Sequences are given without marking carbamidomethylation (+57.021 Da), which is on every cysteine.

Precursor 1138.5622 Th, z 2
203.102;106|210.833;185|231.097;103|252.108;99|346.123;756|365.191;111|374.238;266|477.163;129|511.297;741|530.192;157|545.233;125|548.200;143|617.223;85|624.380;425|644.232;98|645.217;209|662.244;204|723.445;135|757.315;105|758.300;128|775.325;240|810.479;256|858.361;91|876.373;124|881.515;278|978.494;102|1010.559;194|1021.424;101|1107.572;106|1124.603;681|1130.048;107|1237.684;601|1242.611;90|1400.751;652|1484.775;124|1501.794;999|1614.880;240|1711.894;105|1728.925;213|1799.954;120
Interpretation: TEDMANLTYLNEASVIHNLK
Confidence: near certain, 99%
Other candidates: none in contention
Modified residues: none | Elemental formula: C98H158N26O34S | Calculated mass: 2275.1154 Da | Precursor mass error: -2.5 ppm | Explained intensity: 94% | Cleavages seen: 16 of 19 | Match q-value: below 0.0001 | Stretches of unproven order: T1-E2, N18-K20
Labelled peaks: 203.102 = a(2) | 231.097 = b(2) | 252.108 = int(HN) | 346.123 = b(3) | 365.191 = int(IHN) | 374.238 = y(3) | 477.163 = b(4) | 511.297 = y(4) | 530.192 = b(5)-H2O | 548.200 = b(5) | 624.380 = y(5) | 644.232 = b(6)-H2O | 645.217 = b(6)-NH3 | 662.244 = b(6) | 723.445 = y(6) | 757.315 = b(7)-H2O | 758.300 = b(7)-NH3 | 775.325 = b(7) | 810.479 = y(7) | 858.361 = b(8)-H2O | 876.373 = b(8) | 881.515 = y(8) | 1010.559 = y(9) | 1021.424 = b(9)-H2O | 1107.572 = y(10)-NH3 | 1124.603 = y(10) | 1130.048 = precursor-NH3(2+) | 1237.684 = y(11) | 1400.751 = y(12) | 1484.775 = y(13)-NH3 | 1501.794 = y(13) | 1614.880 = y(14) | 1711.894 = y(15)-NH3 | 1728.925 = y(15) | 1799.954 = y(16)

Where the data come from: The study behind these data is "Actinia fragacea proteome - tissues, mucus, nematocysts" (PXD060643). The sample originates from Actinia fragacea. Recorded for this sample: material: nematocysts; extract: SDT buffer protein extract, trypsin digest. Enzyme used for proteolysis: trypsin. The instrument used was Q Exactive HF.